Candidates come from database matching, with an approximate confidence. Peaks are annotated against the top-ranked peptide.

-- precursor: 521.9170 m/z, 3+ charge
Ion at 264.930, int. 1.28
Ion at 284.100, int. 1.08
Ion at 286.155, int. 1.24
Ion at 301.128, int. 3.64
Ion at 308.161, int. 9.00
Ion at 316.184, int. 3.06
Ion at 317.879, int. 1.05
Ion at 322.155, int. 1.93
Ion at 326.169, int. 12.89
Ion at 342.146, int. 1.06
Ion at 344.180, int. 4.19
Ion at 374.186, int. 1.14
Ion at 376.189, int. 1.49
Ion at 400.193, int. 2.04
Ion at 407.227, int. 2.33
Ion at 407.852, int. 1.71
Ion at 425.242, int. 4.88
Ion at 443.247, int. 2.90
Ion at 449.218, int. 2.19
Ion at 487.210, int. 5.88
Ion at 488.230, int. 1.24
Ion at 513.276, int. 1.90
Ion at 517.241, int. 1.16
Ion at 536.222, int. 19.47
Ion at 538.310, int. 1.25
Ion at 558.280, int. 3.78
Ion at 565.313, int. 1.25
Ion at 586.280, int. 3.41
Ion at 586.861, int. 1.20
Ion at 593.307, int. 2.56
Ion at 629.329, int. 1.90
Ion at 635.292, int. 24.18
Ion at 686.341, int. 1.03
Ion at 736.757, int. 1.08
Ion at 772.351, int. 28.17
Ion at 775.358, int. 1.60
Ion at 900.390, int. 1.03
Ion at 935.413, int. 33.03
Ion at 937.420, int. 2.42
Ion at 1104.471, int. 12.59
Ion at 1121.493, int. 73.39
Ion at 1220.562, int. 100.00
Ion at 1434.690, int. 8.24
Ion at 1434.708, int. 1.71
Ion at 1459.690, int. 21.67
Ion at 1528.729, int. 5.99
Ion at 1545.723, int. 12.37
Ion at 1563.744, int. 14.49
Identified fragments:
| m/z | ion |
|---|---|
| 376.189 | y(3) +SNR |
| 536.222 | y(4) +C[+57.0215] |
| 635.292 | y(5) +V |
| 772.351 | y(6) +H |
| 935.413 | y(7) +Y |
| 1121.493 | y(8) +W |
| 1220.562 | y(9) +V |
| 1434.690 | y(10) +K[+86.0368] |
| 344.180 | b(2) +EK[+86.0368] |
| 443.247 | b(3) +V |
| 629.329 | b(4) +W |
| 1104.471 | y(8)-17 |
| 326.169 | b(2)-18 |
| 425.242 | b(3)-18 |
| 775.358 | b(5)-17 |
| 316.184 | a(2) |
| 1563.744 | precursor |
| 286.155 | internal VW |
| 301.128 | internal YH |
| 449.218 | internal VWY |
| 487.210 | internal WYH |
| 586.280 | internal VWYH |
Likeliest peptide: EK[+86.0368]VWYHVC[+57.0215]SNR
Estimated probability: 90%
Other candidates: nothing close
Elemental formula: C69H102N20O20S | Error: -0.5 ppm | Intensity explained: 81% | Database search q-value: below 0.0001 | Source protein: ATP-dependent RNA helicase DDX1 (Ddx1, Q91VR5) | Residues: 624-634 | Taxon: Mus musculus | Neutral mass: 1562.729 Da | Stretches of unproven order: S9-R11

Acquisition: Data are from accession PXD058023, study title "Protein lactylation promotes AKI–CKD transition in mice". In terms of species, the sample is from Mus musculus. Recorded for this sample: material: kidney. The peptides come from proteins digested with trypsin. The experiment used timsTOF Pro as its mass spectrometer. Note that fragments of known charge are reported as if singly charged.